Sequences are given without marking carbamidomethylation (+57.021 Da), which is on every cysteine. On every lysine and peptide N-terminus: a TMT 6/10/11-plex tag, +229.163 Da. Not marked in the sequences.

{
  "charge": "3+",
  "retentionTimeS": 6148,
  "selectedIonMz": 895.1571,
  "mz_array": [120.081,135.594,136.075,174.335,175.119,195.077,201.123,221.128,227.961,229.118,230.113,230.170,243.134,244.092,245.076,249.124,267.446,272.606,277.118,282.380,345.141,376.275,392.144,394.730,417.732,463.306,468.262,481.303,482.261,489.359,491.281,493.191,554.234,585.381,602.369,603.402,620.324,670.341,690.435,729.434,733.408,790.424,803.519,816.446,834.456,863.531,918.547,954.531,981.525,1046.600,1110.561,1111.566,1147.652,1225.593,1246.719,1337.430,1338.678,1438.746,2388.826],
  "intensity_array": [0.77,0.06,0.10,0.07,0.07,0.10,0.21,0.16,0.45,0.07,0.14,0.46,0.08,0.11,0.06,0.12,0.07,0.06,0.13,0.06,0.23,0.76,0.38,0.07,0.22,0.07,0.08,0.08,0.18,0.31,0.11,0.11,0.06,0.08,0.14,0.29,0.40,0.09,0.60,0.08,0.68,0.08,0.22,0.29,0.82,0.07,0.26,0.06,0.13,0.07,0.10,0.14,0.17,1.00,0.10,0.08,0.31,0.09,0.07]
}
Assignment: unassigned

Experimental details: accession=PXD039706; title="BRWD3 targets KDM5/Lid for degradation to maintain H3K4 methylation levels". The origin of the sample is Drosophila melanogaster. Proteins were cut into peptides with trypsin. The instrument in this experiment was Orbitrap Fusion; ions were fragmented by HCD.